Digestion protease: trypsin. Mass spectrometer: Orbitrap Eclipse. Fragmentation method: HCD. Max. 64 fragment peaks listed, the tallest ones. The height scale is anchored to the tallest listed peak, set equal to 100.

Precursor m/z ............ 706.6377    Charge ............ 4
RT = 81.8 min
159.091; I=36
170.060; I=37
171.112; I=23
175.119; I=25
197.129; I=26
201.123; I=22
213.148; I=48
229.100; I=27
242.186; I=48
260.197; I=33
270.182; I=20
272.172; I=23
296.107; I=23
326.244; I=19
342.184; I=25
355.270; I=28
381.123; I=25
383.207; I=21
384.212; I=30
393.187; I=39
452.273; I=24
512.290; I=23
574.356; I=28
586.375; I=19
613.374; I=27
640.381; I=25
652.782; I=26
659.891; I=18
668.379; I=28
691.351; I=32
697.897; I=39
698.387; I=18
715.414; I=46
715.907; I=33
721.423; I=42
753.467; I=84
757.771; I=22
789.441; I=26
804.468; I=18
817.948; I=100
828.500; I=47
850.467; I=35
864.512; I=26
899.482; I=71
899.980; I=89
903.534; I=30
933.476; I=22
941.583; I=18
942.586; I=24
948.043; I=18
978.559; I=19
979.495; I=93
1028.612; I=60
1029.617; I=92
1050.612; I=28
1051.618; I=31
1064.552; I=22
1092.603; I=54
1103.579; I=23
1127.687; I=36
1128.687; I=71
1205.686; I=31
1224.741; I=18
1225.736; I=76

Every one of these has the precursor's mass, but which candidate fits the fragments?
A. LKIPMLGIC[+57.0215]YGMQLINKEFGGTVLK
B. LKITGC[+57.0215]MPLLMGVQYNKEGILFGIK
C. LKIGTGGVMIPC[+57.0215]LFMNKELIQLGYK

The answer is A.

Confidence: 99%
Ion assignments:
260.20	y2+
574.36	y6+
721.42	y7+
850.47	y8+
978.56	y9+
1092.60	y10+
1205.69	y11+
659.89	y12++
789.44	y14++
817.95	y15++
899.48	y16++
979.50	y17++
1064.55	y19++
242.19	b2+
355.27	b3+
753.47	b7+
342.18	IPM internal
381.12	C[+57.0215]YG internal
512.29	PMLGI internal
899.98	y16++ isotope